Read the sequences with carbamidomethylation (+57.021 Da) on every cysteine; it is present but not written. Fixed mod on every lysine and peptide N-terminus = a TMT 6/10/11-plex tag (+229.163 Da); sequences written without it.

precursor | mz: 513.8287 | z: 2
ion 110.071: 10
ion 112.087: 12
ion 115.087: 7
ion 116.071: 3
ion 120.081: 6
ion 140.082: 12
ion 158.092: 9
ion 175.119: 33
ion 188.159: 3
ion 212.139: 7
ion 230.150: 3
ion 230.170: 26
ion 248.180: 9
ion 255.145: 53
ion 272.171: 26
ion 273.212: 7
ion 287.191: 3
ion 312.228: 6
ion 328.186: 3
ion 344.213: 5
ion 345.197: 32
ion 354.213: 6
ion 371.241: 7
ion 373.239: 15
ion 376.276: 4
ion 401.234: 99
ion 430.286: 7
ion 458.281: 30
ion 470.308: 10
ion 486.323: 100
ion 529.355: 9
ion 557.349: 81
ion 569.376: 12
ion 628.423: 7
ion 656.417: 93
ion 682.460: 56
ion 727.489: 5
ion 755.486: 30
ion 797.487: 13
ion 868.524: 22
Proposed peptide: DLVVVPR
ID confidence: confident, 99%
Formula: C44[13C]4H84N11[15N]O12
Theoretical neutral mass: 1025.6436 Da
Error: -0.8 ppm
Share of listed intensity explained: 62%
Bonds covered: 6 of 6
Source protein: Small ribosomal subunit protein uS5 (rpsE, P66578)
Protein's organism: Staphylococcus aureus
Observed mass: 1025.643 Da
Order taken from the database: none
Peak labels: 656.417 b4, 557.349 b3, 682.460 y6, 255.145 y2-NH3, 175.119 y1, 345.197 b1, 458.281 b2, 755.486 b5, 230.170 cleaved tag, 272.171 y2, 112.087 Imm-R-NH3, 569.376 y5, 470.308 y4, 158.092 y1-NH3, 529.355 a3, 628.423 a4, 430.286 a2, 371.241 y3, 354.213 y3-NH3, 312.228 int LVV, 727.489 a5

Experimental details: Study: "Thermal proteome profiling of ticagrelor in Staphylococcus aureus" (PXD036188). The sample derives from Staphylococcus aureus. The protein sample was treated with trypsin for digestion. The peptides were measured on Q Exactive.